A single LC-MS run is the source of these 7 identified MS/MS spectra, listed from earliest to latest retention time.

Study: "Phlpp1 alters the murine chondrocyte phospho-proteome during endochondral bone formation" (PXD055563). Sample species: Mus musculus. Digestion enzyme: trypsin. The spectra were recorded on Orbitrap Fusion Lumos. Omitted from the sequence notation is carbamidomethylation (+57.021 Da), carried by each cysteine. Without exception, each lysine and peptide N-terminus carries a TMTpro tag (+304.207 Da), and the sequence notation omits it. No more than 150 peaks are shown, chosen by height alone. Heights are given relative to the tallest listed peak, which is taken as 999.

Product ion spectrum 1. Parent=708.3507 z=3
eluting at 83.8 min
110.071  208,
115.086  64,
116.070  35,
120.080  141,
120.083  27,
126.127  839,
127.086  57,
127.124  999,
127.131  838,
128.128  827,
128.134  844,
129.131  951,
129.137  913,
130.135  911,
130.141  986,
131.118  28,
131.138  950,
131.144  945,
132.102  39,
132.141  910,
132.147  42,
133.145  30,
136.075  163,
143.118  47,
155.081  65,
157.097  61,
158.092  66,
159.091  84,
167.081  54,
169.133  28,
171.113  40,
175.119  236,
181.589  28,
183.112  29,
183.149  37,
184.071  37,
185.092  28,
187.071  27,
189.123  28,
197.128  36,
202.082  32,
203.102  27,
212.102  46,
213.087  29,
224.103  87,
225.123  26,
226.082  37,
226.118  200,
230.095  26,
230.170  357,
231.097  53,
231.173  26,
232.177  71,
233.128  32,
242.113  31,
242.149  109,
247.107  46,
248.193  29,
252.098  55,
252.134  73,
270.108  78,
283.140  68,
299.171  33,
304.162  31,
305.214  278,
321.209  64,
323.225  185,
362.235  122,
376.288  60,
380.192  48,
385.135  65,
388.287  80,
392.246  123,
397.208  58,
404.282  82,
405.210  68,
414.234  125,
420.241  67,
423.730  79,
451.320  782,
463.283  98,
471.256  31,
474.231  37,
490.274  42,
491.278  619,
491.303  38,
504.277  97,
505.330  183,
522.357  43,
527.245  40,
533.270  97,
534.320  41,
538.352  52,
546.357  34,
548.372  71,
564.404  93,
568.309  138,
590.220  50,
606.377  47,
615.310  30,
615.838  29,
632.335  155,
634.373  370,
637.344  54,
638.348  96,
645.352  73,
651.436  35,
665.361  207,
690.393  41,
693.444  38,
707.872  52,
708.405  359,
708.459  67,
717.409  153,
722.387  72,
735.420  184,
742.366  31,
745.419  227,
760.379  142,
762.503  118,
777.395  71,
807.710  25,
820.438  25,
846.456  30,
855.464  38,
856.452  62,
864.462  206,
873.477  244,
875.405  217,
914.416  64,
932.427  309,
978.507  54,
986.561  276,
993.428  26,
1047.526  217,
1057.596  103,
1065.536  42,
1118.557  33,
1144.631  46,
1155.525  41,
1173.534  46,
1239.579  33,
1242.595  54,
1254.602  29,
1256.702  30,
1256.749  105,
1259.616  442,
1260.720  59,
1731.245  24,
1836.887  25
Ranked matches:
#1 GEPGDDGPSGLDGPPGPQGL - 0.90
Molecular formula: C84[13C]7H140N22[15N]2O34; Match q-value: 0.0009
Marked peaks: y2 (189.123) | y4 (414.234) | y5 (471.256) | y6 (568.309) | y7 (665.361) | y8 (722.387) | b1 (362.235) | b2 (491.278) | b4 (645.352) | b5 (760.379) | b6 (875.405) | b7 (932.427) | b10 (1173.534) | y2-18 (171.113) | y3-18 (299.171) | y4-17 (397.208) | b5-18 (742.366) | b7-18 (914.416) | b10-18 (1155.525) | a2 (463.283) | GPS-18 internal (224.103) | GPS internal (242.113) | GPP internal (252.134) | PGD internal (270.108) | GPQ internal (283.140) | PGPQ internal (380.192) | PGDD internal (385.135) | PSGLDG internal (527.245) | intact tag (305.214) | tag reporter (126.127) | tag reporter (127.124) | tag reporter (127.131) | tag reporter (128.128) | tag reporter (128.134) | tag reporter (129.131) | tag reporter (129.137) | tag reporter (130.135) | tag reporter (130.141) | tag reporter (131.138) | tag reporter (131.144) | tag reporter (132.141) | tag reporter (132.147) | tag reporter (133.145)

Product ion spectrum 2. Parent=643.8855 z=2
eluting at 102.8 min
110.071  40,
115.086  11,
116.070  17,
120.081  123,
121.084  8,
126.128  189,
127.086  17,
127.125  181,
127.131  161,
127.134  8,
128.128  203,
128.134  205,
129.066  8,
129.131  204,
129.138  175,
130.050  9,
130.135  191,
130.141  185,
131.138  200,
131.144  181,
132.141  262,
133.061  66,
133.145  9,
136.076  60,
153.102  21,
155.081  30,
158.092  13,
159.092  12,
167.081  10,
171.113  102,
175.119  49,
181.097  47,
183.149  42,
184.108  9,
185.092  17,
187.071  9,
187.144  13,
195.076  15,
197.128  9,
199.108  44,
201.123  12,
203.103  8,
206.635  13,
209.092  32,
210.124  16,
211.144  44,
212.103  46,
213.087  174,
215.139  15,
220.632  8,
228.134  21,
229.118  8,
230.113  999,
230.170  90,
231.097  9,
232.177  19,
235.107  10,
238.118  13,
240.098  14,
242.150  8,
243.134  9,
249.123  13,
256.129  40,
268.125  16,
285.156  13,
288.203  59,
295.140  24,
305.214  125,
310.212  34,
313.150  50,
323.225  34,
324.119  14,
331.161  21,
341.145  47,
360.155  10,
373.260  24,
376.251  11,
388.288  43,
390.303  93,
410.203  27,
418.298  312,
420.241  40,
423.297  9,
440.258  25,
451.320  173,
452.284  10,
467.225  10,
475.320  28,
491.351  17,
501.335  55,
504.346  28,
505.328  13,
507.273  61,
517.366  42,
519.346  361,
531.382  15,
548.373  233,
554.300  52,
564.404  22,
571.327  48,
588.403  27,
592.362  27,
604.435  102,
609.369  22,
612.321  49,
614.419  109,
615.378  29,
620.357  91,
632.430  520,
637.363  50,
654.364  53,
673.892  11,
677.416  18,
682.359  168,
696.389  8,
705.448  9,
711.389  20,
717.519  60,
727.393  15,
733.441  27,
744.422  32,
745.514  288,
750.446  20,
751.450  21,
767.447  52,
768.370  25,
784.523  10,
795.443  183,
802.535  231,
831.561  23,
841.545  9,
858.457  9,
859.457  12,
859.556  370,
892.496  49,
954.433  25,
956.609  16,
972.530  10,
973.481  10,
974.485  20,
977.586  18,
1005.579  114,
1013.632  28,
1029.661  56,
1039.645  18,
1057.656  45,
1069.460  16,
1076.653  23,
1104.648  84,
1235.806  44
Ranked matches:
#1 LTLLGGPTPN - 0.99
Molecular formula: C52[13C]7H100N12[15N]2O17; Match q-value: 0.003
Marked peaks: y2 (230.113) | y3 (331.161) | b1 (418.298) | b2 (519.346) | b3 (632.430) | b4 (745.514) | b5 (802.535) | b6 (859.556) | b7 (956.609) | b8 (1057.656) | y2-18 (212.103) | y2-17 (213.087) | y3-18 (313.150) | y4-18 (410.203) | y5-18 (467.225) | b2-18 (501.335) | b3-18 (614.419) | b5-18 (784.523) | b6-18 (841.545) | b8-18 (1039.645) | a1 (390.303) | a2 (491.351) | a3 (604.435) | a4 (717.519) | a6 (831.561) | a8 (1029.661) | GP-28 internal (127.086) | GP internal (155.081) | LG internal (171.113) | PT-18 internal (181.097) | TL-28 internal (187.144) | TL-18 internal (197.128) | PT internal (199.108) | TL internal (215.139) | LGG internal (228.134) | GPT-18 internal (238.118) | GPT internal (256.129) | intact tag (305.214) | tag reporter (126.128) | tag reporter (127.125) | tag reporter (127.131) | tag reporter (127.134) | tag reporter (128.128) | tag reporter (128.134) | tag reporter (129.131) | tag reporter (129.138) | tag reporter (130.135) | tag reporter (130.141) | tag reporter (131.138) | tag reporter (131.144) | tag reporter (132.141) | tag reporter (133.145)

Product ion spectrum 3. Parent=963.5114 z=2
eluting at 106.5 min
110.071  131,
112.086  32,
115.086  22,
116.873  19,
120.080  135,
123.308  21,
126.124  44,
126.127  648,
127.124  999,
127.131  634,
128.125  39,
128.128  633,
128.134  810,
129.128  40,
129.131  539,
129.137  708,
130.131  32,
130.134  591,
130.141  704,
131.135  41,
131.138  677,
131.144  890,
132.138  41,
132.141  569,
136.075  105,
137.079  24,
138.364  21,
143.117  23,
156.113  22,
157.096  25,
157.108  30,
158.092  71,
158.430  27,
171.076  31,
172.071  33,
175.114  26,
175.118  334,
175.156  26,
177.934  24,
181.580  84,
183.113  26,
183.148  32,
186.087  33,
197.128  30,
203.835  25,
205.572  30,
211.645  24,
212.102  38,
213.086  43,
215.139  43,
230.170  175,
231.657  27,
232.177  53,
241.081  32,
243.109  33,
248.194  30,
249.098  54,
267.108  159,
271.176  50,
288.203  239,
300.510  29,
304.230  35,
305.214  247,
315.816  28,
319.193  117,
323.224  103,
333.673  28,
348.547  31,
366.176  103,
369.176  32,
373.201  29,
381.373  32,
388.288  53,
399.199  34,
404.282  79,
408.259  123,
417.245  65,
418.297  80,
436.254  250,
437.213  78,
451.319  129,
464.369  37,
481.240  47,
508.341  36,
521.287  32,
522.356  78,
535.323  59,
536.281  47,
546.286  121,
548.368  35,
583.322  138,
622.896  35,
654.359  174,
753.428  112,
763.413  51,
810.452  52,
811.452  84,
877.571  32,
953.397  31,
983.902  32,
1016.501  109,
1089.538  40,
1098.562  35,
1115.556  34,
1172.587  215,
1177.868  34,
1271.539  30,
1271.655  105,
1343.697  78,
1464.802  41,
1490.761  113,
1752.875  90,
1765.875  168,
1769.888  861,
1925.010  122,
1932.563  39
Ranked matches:
#1 MFAVGVGNAVEEELR selected as M+1 - 0.99
Molecular formula: C78[13C]7H138N20[15N]2O26S; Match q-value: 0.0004
Marked peaks: y1 (175.118) | y2 (288.203) | y3 (417.245) | y4 (546.286) | y9 (1016.501) | y11 (1172.587) | y12 (1271.655) | b1 (436.254) | b2 (583.322) | b3 (654.359) | b4 (753.428) | b5 (810.452) | y1-18 (157.108) | y1-17 (158.092) | y2-17 (271.176) | b12-18 (1490.761) | a1 (408.259) | parent (1925.010) | GNA internal (243.109) | imm R-17 (112.086) | imm F (120.080) | intact tag (305.214) | tag reporter (126.124) | tag reporter (126.127) | tag reporter (127.124) | tag reporter (127.131) | tag reporter (128.125) | tag reporter (128.128) | tag reporter (128.134) | tag reporter (129.128) | tag reporter (129.131) | tag reporter (129.137) | tag reporter (130.131) | tag reporter (130.134) | tag reporter (130.141) | tag reporter (131.135) | tag reporter (131.138) | tag reporter (131.144) | tag reporter (132.138) | tag reporter (132.141) | b5 isotope (811.452)

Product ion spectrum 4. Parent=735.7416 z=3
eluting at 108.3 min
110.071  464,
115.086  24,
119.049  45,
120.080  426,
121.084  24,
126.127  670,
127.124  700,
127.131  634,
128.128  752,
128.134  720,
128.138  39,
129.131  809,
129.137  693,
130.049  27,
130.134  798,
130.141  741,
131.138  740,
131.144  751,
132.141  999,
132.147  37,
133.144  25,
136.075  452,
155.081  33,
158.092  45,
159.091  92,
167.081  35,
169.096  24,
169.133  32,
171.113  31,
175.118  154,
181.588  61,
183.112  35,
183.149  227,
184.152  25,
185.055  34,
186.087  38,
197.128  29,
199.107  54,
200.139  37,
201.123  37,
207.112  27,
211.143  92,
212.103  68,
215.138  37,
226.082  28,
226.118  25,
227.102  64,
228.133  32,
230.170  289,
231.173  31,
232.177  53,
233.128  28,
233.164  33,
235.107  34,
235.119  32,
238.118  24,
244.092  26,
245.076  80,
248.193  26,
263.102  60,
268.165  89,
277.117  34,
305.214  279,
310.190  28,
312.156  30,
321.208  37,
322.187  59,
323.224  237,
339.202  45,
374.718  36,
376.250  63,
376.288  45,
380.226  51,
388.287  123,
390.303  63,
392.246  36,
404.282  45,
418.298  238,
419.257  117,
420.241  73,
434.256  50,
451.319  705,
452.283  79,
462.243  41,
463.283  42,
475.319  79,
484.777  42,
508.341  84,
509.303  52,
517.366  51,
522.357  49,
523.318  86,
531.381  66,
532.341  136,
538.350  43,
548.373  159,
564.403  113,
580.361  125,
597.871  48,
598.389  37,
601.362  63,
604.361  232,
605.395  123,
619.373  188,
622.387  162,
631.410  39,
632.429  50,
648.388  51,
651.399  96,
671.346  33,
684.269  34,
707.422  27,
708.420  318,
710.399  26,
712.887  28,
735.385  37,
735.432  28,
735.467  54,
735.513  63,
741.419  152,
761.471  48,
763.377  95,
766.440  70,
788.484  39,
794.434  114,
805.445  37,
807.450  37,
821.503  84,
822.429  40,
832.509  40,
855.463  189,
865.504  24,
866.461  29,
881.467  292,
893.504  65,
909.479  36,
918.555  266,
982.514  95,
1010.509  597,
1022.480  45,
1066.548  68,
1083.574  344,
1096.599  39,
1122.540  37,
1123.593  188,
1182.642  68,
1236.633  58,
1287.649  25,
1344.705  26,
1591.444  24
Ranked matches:
#1 NLSFDELYPLGAEK selected as M+1 - 0.99
Molecular formula: C89[13C]14H160N18[15N]4O30; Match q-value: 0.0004
Marked peaks: y1 (451.319) | y2 (580.361) | y3 (651.399) | y4 (708.420) | y5 (821.503) | y6 (918.555) | b1 (419.257) | b2 (532.341) | b3 (619.373) | b4 (766.440) | b5 (881.467) | b6 (1010.509) | b7 (1123.593) | b3-18 (601.362) | a6 (982.514) | PLG internal (268.165) | PLGA internal (339.202) | imm F (120.080) | imm Y (136.075) | intact tag (305.214) | tag reporter (126.127) | tag reporter (127.124) | tag reporter (127.131) | tag reporter (128.128) | tag reporter (128.134) | tag reporter (128.138) | tag reporter (129.131) | tag reporter (129.137) | tag reporter (130.134) | tag reporter (130.141) | tag reporter (131.138) | tag reporter (131.144) | tag reporter (132.141) | tag reporter (132.147) | tag reporter (133.144) | imm F isotope (121.084)

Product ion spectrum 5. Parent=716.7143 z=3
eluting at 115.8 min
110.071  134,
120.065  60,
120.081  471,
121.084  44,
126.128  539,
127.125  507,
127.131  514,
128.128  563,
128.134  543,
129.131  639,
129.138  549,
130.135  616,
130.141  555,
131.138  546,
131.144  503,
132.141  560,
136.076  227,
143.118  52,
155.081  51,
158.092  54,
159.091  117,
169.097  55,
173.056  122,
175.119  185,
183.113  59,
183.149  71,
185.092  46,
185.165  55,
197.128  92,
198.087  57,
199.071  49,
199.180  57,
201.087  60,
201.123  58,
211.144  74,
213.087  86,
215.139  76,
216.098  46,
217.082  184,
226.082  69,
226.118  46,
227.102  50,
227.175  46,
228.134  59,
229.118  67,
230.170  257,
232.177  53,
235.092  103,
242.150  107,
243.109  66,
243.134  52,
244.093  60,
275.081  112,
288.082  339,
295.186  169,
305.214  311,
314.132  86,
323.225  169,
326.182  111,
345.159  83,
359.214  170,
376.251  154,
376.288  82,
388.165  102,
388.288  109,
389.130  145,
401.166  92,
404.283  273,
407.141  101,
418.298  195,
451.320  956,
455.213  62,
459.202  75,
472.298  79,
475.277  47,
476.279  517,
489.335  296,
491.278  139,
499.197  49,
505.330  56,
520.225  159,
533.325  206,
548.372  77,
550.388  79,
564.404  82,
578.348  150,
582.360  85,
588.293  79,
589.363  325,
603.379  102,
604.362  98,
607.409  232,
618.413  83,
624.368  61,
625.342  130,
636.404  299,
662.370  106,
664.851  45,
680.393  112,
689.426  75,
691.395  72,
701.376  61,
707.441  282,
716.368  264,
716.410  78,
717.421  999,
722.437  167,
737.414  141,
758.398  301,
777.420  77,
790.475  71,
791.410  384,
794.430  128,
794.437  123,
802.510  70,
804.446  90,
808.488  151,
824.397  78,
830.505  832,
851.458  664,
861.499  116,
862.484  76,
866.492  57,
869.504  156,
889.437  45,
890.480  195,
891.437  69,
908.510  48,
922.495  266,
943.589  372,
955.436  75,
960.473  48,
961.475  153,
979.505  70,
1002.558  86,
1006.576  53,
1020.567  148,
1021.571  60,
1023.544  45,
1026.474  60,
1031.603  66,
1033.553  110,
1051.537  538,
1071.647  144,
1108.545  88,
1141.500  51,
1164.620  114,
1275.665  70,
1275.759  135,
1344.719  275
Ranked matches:
#1 ALFATETFAMGINMPAR selected as M+3 - 0.99
Molecular formula: C90[13C]7H154N22[15N]2O26S2
Marked peaks: y1 (175.119) | y5 (588.293) | y6 (701.376) | y7 (758.398) | y8 (889.437) | y9 (960.473) | b1 (376.251) | b2 (489.335) | b3 (636.404) | b4 (707.441) | b5 (808.488) | y1-17 (158.092) | y3-17 (326.182) | y4-17^2+ (229.118) | b4-18 (689.426) | b5-18 (790.475) | b7-18 (1020.567) | imm F (120.081) | intact tag (305.214) | tag reporter (126.128) | tag reporter (127.125) | tag reporter (127.131) | tag reporter (128.128) | tag reporter (128.134) | tag reporter (129.131) | tag reporter (129.138) | tag reporter (130.135) | tag reporter (130.141) | tag reporter (131.138) | tag reporter (131.144) | tag reporter (132.141) | imm F isotope (121.084) | y9 isotope (961.475) | b7-18 isotope (1021.571)

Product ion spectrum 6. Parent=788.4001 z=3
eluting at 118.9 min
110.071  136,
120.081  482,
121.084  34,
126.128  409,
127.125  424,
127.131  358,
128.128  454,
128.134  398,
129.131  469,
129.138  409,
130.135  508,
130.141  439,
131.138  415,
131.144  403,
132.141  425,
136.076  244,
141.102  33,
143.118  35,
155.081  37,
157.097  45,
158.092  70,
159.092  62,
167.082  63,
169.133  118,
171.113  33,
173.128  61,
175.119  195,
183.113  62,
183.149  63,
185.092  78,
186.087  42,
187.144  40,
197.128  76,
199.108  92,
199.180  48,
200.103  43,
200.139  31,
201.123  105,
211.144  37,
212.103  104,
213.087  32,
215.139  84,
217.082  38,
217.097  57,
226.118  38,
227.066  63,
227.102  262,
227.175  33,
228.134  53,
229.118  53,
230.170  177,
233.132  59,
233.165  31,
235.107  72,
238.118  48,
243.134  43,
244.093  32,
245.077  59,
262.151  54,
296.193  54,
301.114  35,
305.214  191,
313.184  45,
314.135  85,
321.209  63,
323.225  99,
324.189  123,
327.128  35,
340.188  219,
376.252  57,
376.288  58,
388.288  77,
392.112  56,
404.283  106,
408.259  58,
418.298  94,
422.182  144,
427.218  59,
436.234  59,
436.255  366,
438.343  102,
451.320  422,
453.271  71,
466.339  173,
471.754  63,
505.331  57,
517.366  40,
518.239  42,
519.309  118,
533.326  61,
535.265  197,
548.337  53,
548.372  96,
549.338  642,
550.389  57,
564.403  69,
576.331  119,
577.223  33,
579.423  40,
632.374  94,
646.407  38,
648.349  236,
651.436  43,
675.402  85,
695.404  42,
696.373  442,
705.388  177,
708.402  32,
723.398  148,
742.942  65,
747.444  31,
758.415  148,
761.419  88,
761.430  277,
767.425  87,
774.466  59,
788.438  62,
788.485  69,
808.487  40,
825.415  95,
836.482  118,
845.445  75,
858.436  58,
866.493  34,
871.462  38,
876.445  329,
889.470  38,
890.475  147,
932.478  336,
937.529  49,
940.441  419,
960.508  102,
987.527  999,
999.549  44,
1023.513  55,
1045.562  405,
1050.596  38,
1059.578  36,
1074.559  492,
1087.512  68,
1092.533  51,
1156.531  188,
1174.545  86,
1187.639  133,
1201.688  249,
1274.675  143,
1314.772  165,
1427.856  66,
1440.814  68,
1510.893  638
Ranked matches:
#1 MLM[Oxidation]EDFSLSPEIILSCR selected as M+2 - 0.99
Molecular formula: C96[13C]7H170N22[15N]2O32S3; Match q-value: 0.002
Marked peaks: y1 (175.119) | y3 (422.182) | y4 (535.265) | y5 (648.349) | y6 (761.430) | y7 (890.475) | y8 (987.527) | y9 (1074.559) | y10 (1187.639) | y11 (1274.675) | b1 (436.255) | b2 (549.338) | b3 (696.373) | b4 (825.415) | b5 (940.441) | b6 (1087.512) | b7 (1174.545) | y1-17 (158.092) | y4-17 (518.239) | b3-64 (632.374) | b4-64 (761.419) | b5-64 (876.445) | b6-64 (1023.513) | b7-18 (1156.531) | a1 (408.259) | SPE internal (314.135) | PEI internal (340.188) | M[Oxidation]ED internal (392.112) | LSPE internal (427.218) | PEII internal (453.271) | imm F (120.081) | intact tag (305.214) | tag reporter (126.128) | tag reporter (127.125) | tag reporter (127.131) | tag reporter (128.128) | tag reporter (128.134) | tag reporter (129.131) | tag reporter (129.138) | tag reporter (130.135) | tag reporter (130.141) | tag reporter (131.138) | tag reporter (131.144) | tag reporter (132.141) | imm F isotope (121.084)

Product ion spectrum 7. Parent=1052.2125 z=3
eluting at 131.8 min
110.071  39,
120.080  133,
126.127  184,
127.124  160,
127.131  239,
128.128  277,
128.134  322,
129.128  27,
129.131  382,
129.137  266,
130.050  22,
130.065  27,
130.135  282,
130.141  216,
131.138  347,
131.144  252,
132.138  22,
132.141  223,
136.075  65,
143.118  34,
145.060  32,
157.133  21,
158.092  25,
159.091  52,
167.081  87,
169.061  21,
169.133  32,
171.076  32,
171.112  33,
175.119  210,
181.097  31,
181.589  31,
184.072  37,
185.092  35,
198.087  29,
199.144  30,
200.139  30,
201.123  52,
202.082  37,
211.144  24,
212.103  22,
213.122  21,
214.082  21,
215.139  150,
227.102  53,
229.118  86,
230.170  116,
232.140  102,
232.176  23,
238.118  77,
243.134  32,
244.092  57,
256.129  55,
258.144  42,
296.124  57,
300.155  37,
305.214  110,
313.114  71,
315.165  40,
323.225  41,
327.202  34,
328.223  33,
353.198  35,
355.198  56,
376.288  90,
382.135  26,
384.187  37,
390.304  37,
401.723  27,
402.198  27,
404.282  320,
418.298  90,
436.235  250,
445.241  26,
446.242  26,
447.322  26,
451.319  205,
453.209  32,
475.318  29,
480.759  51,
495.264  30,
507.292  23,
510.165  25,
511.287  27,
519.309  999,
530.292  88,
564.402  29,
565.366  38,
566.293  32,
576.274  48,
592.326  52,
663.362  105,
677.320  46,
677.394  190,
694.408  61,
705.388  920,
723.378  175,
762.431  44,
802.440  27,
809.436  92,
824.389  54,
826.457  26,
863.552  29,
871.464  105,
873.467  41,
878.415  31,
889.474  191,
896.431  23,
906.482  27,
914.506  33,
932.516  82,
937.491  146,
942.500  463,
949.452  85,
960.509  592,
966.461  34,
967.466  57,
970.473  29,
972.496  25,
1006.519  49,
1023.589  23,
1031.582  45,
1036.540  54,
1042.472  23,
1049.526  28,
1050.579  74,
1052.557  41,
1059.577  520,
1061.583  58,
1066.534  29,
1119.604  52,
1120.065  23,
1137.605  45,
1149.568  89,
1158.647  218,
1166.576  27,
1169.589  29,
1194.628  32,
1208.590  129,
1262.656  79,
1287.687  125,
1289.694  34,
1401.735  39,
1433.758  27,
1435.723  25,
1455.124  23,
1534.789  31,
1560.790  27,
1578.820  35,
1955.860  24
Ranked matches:
#1 LFEN[Deamidated]QLSGPESIVNIGDVLFTGTADGR - 0.90
Molecular formula: C133[13C]7H221N33[15N]2O47; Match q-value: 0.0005
Marked peaks: y1 (175.119) | y2 (232.140) | y6 (576.274) | y7 (677.320) | y8 (824.389) | y10 (1036.540) | y12 (1208.590) | y14 (1435.723) | y15 (1534.789) | b1 (418.298) | b2 (565.366) | b3 (694.408) | b4 (809.436) | b5 (937.491) | b6 (1050.579) | b7 (1137.605) | b8 (1194.628) | y1-17 (158.092) | y19-17^2+ (972.496) | b7-18 (1119.604) | a1 (390.304) | imm F (120.080) | intact tag (305.214) | tag reporter (126.127) | tag reporter (127.124) | tag reporter (127.131) | tag reporter (128.128) | tag reporter (128.134) | tag reporter (129.128) | tag reporter (129.131) | tag reporter (129.137) | tag reporter (130.135) | tag reporter (130.141) | tag reporter (131.138) | tag reporter (131.144) | tag reporter (132.138) | tag reporter (132.141)